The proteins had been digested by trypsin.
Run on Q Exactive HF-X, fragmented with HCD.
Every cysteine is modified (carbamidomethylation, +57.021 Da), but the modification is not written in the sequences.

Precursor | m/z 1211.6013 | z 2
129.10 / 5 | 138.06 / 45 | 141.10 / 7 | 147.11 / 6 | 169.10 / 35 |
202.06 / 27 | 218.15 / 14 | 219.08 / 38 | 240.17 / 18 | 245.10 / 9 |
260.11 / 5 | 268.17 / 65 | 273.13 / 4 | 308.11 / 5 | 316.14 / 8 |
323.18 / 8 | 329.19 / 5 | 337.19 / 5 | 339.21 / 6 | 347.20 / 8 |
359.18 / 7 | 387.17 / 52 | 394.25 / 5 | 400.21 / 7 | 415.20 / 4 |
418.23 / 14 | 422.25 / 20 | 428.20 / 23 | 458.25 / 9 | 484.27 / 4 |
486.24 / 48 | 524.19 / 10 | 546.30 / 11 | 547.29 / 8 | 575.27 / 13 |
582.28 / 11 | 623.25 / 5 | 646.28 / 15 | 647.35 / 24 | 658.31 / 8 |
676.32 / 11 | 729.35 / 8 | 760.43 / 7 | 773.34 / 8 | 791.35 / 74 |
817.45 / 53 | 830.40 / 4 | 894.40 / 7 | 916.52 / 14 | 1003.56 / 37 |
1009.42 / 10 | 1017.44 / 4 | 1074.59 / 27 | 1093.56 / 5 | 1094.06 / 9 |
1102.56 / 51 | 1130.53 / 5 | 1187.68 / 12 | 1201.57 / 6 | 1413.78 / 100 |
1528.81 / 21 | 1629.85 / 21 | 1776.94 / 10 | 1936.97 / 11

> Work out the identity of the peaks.
- 147.11: y1 +K
- 218.15: y2 +A
- 347.20: y3 +E
- 418.23: y4 +A
- 546.30: y5 +Q
- 647.35: y6 +T
- 760.43: y7 +L
- 817.45: y8 +G
- 916.52: y9 +V
- 1003.56: y10 +S
- 1074.59: y11 +A
- 1187.68: y12 +L
- 1413.78: y14 +PE
- 1528.81: y15 +D
- 1629.85: y16 +T
- 1776.94: y17 +F
- 1936.97: y18 +C
- 1102.56: y21²⁺ +PAV
- 219.08: b2 +AM(ox)
- 316.14: b3 +P
- 387.17: b4 +A
- 486.24: b5 +V
- 646.28: b6 +C
- 894.40: b8 +FT
- 1009.42: b9 +D
- 129.10: y1-H2O
- 329.19: y3-H2O
- 1093.56: y21-H2O²⁺
- 323.18: b4-CH4SO
- 422.25: b5-CH4SO
- 582.28: b6-CH4SO
- 729.35: b7-CH4SO
- 830.40: b8-CH4SO
- 359.18: a4
- 458.25: a5
- 141.10: int. PA-CO
- 169.10: int. PA
- 245.10: int. M(ox)P
- 260.11: int. VC
- 268.17: int. PAV
- 308.11: int. CF
- 415.20: int. M(ox)PAV
- 428.20: int. PAVC
- 524.19: int. CFTD
- 575.27: int. PAVCF
- 676.32: int. PAVCFT
- 1094.06: y21-H2O²⁺ iso1

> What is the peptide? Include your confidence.
AM(ox)PAVCFTDPELASVGLTQAEAK
Probability correct: 99%

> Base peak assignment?
It is y14 at m/z 1413.78: the last 14 residues (PELASVGLTQAEAK), charge 1+.

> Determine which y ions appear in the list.
y1, y2, y3, y4, y5, y6, y7, y8, y9, y10, y11, y12, y14, y15, y16, y17, y18 and y21.